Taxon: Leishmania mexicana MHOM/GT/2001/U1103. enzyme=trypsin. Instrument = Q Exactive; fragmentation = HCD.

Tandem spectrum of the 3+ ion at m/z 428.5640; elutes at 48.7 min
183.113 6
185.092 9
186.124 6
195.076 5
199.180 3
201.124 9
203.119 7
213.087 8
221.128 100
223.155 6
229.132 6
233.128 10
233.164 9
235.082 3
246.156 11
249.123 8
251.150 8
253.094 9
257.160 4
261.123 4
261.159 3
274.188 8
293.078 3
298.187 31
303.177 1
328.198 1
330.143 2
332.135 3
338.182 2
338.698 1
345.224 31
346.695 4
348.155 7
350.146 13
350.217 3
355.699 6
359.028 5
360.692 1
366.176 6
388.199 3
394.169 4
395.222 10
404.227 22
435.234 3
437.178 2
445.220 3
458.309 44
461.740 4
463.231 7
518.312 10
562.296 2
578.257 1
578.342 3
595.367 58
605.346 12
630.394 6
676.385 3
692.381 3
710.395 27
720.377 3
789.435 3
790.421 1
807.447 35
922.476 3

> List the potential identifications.
1. TFLDPDHLVAR, near certain, 99%

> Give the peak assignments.
185.092 int. DP-CO, 213.087 int. DP, 221.128 a2, 223.155 int. HL-CO, 229.132 y2-NH3, 233.164 int. FL-CO, 246.156 y2, 249.123 b2, 251.150 int. HL, 253.094 int. DH, 261.159 int. FL, 298.187 y5(2+), 328.198 y3-NH3, 345.224 y3, 346.695 y6-H2O(2+), 350.146 int. PDH, 350.217 int. HLV, 355.699 y6(2+), 366.176 int. DHL, 395.222 y7-H2O(2+), 404.227 y7(2+), 458.309 y4, 461.740 y8(2+), 463.231 int. PDHL, 562.296 int. PDHLV, 578.342 y5-NH3, 595.367 y5, 692.381 y6-H2O, 710.395 y6, 789.435 y7-H2O, 790.421 y7-NH3, 807.447 y7, 922.476 y8

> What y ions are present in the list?
y2, y3, y4, y5, y6, y7 and y8.

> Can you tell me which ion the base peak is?
The peak at m/z 221.128 is a2: the first 2 residues (TF), charge 1+, minus CO.

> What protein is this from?
Uncharacterized protein (LMXM_36_1500, E9ASS0), residues 54 to 64.

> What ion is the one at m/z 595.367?
That peak, m/z 595.367, is y5: the last 5 residues (HLVAR), charge 1+.